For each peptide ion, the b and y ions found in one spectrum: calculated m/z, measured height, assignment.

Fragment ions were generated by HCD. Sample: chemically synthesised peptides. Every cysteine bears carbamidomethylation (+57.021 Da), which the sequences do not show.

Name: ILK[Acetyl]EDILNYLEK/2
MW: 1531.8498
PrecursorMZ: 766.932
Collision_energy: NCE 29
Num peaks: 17
147.11 5 y1
227.18 21 b2
276.16 8 y2
389.24 6 y3
397.28 47 b3
526.32 6 b4
552.30 11 y4
641.35 7 b5
653.85 63 y10 2+
666.35 21 y5
710.39 22 y11 2+
754.43 8 b6
779.43 34 y6
892.51 16 y7
1007.54 46 y8
1136.58 100 y9
1306.69 79 y10

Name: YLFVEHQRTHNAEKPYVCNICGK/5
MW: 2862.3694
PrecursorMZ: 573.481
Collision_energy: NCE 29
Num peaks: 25
147.11 27 y1
204.13 40 y2
277.15 67 b2
364.16 67 y3
424.22 13 b3
477.25 20 y4
555.76 53 y9 2+
591.29 33 y5
619.80 20 y10 2+
649.65 13 y16 3+
656.33 7 b10 2+
684.33 13 y11 2+
692.34 53 y17 3+
719.84 7 y12 2+
738.02 67 y18 3+
751.32 80 y6
776.87 20 y13 2+
781.04 100 y19 3+
789.39 7 b6
796.38 27 b19 3+
814.06 60 y20 3+
850.39 40 y7
863.08 7 y21 3+
917.45 7 b7
1110.51 47 y9

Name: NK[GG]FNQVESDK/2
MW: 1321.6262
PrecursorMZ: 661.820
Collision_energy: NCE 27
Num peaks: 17
147.11 6 y1
262.14 7 y2
349.17 22 y3
357.19 40 b2
478.21 18 y4
504.26 15 b3
577.28 13 y5
604.80 41 y9 2+
618.30 6 b4
705.34 9 y6
746.36 4 b5
819.38 38 y7
845.43 8 b6
966.45 100 y8
974.47 6 b7
1061.50 2 b8
1176.53 4 b9

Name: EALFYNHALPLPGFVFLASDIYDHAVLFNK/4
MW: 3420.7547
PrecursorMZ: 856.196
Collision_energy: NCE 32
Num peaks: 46
147.11 43 y1
201.09 49 b2
261.16 100 y2
314.17 19 b3
315.17 7 y8 3+
408.22 56 y3
414.74 10 y7 2+
472.25 11 y8 2+
473.72 8 b8 2+
521.31 56 y4
530.27 11 b9 2+
553.79 9 y9 2+
578.79 18 b10 2+
610.33 16 y10 2+
620.38 15 y5
667.84 14 y11 2+
691.41 36 y6
711.36 34 y12 2+
712.37 21 b13 2+
718.37 52 y19 3+
746.88 75 y13 2+
785.91 7 b14 2+
803.42 46 y14 2+
828.47 57 y7
875.40 16 b7
876.95 73 y15 2+
926.49 34 y16 2+
943.50 32 y8
946.44 68 b8
1000.02 10 y17 2+
1001.04 17 b18 2+
1028.53 14 y18 2+
1044.55 9 b19 2+
1059.53 100 b9
1074.57 7 y28 3+
1077.06 69 y19 2+
1106.56 54 y9
1158.61 13 b21 2+
1182.13 10 y21 2+
1219.65 22 y10
1269.66 61 b11
1334.67 20 y11
1421.71 31 y12
1423.74 18 b13
1492.74 47 y13
1605.83 17 y14

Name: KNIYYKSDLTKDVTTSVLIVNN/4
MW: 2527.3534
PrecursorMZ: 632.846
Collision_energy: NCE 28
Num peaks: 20
133.06 100 y1
243.15 7 b2
247.10 71 y2
346.17 10 y3
356.23 10 b3
519.29 10 b4
616.34 4 y17 3+
619.99 10 b16 3+
653.01 12 b17 3+
682.36 12 b5
735.39 7 b12 2+
784.92 8 b13 2+
810.45 8 b6
835.44 10 b14 2+
885.97 11 b15 2+
897.48 7 b7
929.48 31 b16 2+
979.02 57 b17 2+
1035.56 51 b18 2+
1092.10 7 b19 2+

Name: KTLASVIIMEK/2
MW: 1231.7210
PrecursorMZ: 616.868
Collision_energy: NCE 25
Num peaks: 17
147.11 27 y1
230.15 18 b2
276.16 18 y2
343.23 9 b3
407.20 18 y3
414.27 18 b4
520.28 18 y4
633.36 18 y5
713.46 9 b7
732.43 18 y6
819.46 36 y7
826.54 18 b8
890.50 45 y8
957.58 18 b9
1003.59 64 y9
1086.62 27 b10
1104.63 100 y10

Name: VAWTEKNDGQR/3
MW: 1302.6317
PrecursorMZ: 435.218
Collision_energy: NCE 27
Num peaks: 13
171.11 21 b2
175.12 3 y1
359.19 8 y6 2+
360.20 16 y3
423.71 8 y7 2+
474.23 52 y8 2+
475.23 8 y4
567.27 100 y9 2+
589.27 17 y5
602.79 71 y10 2+
717.36 11 y6
846.41 12 y7
947.45 11 y8

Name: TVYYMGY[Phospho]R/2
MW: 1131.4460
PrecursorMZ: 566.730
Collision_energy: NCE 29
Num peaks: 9
175.12 5 y1
201.12 33 b2
364.19 11 b3
418.15 3 y2
466.67 3 y6 2+
475.17 22 y3
606.21 45 y4
769.27 45 y5
932.34 100 y6

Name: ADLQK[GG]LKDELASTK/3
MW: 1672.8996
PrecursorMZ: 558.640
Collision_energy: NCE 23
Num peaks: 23
147.11 1 y1
187.07 22 b2
248.16 1 y2
300.16 8 b3
335.19 2 y3
406.23 7 y4
428.21 5 b4
446.24 13 y8 2+
456.27 9 b7 2+
502.78 18 y9 2+
513.78 7 b8 2+
519.31 8 y5
578.30 7 b9 2+
623.85 45 y10 2+
634.85 5 b10 2+
648.36 5 y6
670.35 10 b5
687.88 66 y11 2+
744.43 100 y12 2+
763.38 27 y7
783.44 15 b6
801.94 42 y13 2+
891.48 1 y8

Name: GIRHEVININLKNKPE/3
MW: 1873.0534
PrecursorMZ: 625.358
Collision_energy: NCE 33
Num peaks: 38
148.06 19 y1
171.11 2 b2
245.11 68 y2
297.16 27 b5 2+
308.18 2 y5 2+
327.21 7 b3
346.70 56 b6 2+
364.72 5 y6 2+
373.21 10 y3
403.24 28 b7 2+
421.74 10 y7 2+
460.26 100 b8 2+
464.27 8 b4
478.28 7 y8 2+
487.25 14 y4
516.80 22 b9 2+
535.30 6 y9 2+
573.82 21 b10 2+
591.85 3 y10 2+
593.32 29 b5
615.35 23 y5
630.36 9 b11 2+
641.38 2 y11 2+
692.38 42 b6
694.41 4 b12 2+
728.43 13 y6
751.43 8 b13 2+
774.43 2 y13 2+
805.47 19 b7
815.48 12 b14 2+
842.47 21 y7
919.51 30 b8
955.56 7 y8
1032.59 6 b9
1069.60 8 y9
1146.64 5 b10
1259.72 2 b11
1387.82 2 b12

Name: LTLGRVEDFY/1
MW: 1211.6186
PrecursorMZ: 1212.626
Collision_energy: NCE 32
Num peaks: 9
215.14 2 b2
541.35 10 b5
640.41 1 b6
769.46 12 b7
828.39 1 y6
884.48 100 b8
885.41 1 y7
998.49 2 y8
1031.55 7 b9

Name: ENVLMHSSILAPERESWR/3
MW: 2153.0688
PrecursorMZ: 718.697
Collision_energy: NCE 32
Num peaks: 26
175.12 18 y1
244.09 46 b2
343.16 40 b3
367.19 4 y5 2+
448.23 5 y3
456.25 9 b4
480.24 3 y7 2+
515.76 4 y8 2+
572.30 6 y9 2+
577.27 3 y4
587.29 2 b5
628.84 4 y10 2+
672.36 18 y11 2+
715.87 72 y12 2+
724.34 3 b6
733.37 3 y5
784.40 100 y13 2+
849.92 85 y14 2+
897.45 4 b16 2+
906.46 61 y15 2+
956.00 15 y16 2+
959.47 3 y7
1011.49 2 b9
1013.02 2 y17 2+
1030.51 3 y8
1143.59 2 y9

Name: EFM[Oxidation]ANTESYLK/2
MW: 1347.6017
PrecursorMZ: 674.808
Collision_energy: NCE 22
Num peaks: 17
147.11 32 y1
260.20 24 y2
277.12 14 b2
423.26 14 y3
424.15 19 b3
495.19 5 b4
510.29 35 y4
536.75 68 y9 2+
609.23 3 b5
610.29 17 y10 2+
639.33 33 y5
710.28 2 b6
740.38 63 y6
854.43 79 y7
925.46 100 y8
1072.50 35 y9
1202.50 2 b10

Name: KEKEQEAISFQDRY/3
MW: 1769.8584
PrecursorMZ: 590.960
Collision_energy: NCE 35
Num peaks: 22
182.08 3 y1
258.14 5 b2
322.17 1 b5 2+
338.18 17 y2
364.67 4 y5 2+
386.24 2 b3
386.70 3 b6 2+
422.21 12 b7 2+
453.21 11 y3
478.76 3 b8 2+
515.28 2 b4
522.27 1 b9 2+
581.27 31 y4
643.34 5 b5
728.34 30 y5
772.38 5 b6
815.37 100 y6
843.42 20 b7
928.45 23 y7
956.50 3 b8
999.49 8 y8
1128.53 2 y9